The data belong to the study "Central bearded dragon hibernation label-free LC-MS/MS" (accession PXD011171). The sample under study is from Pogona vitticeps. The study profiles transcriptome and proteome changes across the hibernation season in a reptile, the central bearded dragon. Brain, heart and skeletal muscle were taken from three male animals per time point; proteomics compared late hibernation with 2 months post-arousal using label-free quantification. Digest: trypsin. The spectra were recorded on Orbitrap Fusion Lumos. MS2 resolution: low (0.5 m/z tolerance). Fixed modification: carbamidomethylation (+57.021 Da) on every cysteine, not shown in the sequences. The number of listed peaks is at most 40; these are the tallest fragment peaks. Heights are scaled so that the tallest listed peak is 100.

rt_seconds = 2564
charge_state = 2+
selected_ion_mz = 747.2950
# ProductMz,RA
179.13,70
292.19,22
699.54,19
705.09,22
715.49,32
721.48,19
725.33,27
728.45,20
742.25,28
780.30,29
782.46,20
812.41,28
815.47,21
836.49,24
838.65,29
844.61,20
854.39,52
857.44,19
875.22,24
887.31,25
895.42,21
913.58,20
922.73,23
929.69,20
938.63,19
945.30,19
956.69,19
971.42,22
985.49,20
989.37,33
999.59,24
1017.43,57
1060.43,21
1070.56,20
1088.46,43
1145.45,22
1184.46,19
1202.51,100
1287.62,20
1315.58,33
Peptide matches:
- VHEEDDEYAGGLC (99%)
PTMs: only the fixed ones | Monoisotopic mass: 1492.5776 Da | Precursor error: -1.5 ppm | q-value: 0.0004 | Taxon: Pogona vitticeps | Measured neutral mass: 1492.575 Da
Annotated peaks: [(179.13, "y1+"), (292.19, "y2+"), (725.33, "b6+"), (854.39, "b7+"), (1017.43, "b8+"), (1088.46, "b9+"), (1145.45, "b10+"), (1202.51, "b11+"), (1315.58, "b12+"), (1184.46, "b11-H2O+"), (1060.43, "a9+"), (1287.62, "a12+")]